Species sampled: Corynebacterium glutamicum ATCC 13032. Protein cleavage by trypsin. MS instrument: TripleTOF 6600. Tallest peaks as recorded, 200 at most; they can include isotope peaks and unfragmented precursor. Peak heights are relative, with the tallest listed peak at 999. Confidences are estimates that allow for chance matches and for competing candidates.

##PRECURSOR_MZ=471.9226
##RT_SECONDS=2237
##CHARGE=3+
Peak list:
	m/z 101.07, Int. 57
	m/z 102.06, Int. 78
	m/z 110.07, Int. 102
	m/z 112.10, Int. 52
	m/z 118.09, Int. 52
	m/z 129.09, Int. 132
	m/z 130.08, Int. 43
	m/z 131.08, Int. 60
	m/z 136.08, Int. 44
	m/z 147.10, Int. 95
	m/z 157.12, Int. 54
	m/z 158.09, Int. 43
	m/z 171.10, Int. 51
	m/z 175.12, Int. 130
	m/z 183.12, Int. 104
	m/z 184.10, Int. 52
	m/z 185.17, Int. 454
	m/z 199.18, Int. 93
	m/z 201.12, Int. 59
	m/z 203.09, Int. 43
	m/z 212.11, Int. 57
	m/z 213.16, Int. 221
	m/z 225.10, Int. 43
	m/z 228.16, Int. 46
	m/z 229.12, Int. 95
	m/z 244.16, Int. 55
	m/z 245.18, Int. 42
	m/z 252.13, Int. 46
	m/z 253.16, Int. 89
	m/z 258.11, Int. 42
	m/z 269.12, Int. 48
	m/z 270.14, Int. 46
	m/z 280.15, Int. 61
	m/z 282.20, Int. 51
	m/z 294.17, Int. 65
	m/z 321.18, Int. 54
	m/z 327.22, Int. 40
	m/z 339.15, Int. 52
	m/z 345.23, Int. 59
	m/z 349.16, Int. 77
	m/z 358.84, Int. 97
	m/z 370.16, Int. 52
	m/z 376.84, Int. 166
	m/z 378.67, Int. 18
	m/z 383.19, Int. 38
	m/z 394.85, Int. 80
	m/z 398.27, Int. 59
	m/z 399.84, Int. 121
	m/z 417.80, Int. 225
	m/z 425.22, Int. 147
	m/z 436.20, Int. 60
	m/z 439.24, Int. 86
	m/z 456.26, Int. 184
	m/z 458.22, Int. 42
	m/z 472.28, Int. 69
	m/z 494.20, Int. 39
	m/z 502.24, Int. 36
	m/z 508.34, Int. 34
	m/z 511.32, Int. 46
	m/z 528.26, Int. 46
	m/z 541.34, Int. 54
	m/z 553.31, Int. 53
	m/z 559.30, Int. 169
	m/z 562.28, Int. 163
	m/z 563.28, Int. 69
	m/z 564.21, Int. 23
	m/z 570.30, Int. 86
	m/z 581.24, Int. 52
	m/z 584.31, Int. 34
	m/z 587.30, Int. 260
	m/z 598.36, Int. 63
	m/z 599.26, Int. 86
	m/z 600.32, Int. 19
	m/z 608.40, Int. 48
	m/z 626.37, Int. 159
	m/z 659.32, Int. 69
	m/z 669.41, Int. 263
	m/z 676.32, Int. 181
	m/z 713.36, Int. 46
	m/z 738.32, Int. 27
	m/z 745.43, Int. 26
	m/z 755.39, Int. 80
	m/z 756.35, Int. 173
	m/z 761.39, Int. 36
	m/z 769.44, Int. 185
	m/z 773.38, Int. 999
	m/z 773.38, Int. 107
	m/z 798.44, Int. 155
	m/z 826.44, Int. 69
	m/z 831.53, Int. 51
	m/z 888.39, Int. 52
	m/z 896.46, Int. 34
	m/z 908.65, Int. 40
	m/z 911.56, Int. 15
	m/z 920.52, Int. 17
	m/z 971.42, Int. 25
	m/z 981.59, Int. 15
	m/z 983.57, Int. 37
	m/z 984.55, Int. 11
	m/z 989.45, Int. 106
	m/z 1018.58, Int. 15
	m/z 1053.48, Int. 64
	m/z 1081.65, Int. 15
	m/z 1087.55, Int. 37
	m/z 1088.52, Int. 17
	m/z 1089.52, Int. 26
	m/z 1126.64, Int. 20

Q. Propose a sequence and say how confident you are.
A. {"VLIVTDPNHSYR": "99%"}

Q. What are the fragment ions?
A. 773.38 is y6; 185.17 is a2; 213.16 is b2; 676.32 is y5; 756.35 is y6-NH3; 562.28 is y4; 425.22 is y3; 175.12 is y1; 989.45 is y8; 110.07 is imm H; 599.26 is PNHSY internal; 563.28 is y4 13C; 888.39 is y7; 136.08 is imm Y; 158.09 is y1-NH3; 971.42 is y8-H2O; 378.67 is y6-NH3(2+); 1088.52 is y9

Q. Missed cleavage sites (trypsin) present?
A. Zero missed sites.

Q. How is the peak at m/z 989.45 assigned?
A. m/z 989.45, ion y8, the last 8 residues (TDPNHSYR), charge 1+.

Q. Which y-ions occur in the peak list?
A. y1, y3, y4, y5, y6, y7, y8 and y9.

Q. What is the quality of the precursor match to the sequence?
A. Calculation gives m/z 471.9210, hence an error of +3.4 ppm.